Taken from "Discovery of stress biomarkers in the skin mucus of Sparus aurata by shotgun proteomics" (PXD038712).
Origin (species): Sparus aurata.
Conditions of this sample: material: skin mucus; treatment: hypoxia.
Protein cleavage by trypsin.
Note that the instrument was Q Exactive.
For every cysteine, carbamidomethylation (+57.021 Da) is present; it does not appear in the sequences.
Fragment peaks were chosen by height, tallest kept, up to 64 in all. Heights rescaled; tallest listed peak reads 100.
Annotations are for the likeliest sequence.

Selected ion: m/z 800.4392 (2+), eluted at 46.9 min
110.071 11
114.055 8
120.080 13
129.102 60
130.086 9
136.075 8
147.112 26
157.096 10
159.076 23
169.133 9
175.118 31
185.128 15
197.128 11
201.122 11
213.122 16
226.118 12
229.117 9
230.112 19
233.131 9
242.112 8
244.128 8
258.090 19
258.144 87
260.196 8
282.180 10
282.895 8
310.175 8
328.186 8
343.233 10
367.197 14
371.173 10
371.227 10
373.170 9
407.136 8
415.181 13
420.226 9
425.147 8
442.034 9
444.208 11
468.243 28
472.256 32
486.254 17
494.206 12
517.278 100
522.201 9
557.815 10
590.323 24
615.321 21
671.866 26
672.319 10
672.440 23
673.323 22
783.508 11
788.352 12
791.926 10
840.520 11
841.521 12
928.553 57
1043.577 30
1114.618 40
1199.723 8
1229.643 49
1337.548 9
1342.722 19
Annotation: y1 = 175.118; y5 = 590.323; y8 = 928.553; y9 = 1043.577; y10 = 1114.618; y10²⁺ = 557.815; y11 = 1229.643; y11²⁺ = 615.321; y12 = 1342.722; y12²⁺ = 671.866; b2 = 159.076; b3 = 258.144; b4 = 371.227; b5 = 486.254; b7 = 672.319; b5-H2O = 468.243; a4 = 343.233; p-NH3²⁺ = 791.926; internal GV-CO = 129.102; internal GV = 157.096; internal IS = 201.122; internal ID = 229.117; internal TQ = 230.112; internal DK = 244.128; internal VID = 328.186; internal IDAD = 415.181
Peptide candidates:
1. TGVIDADKPISTQVR 99%
Modifications: none | Chemical formula: C68H118N20O24 | Share of listed intensity explained: 54% | Protein: Cytoplasmic dynein 1 heavy chain 1 (DYNC1H1, A0A671V6I0) | Protein positions: 120-134 | Observed mass: 1598.864 Da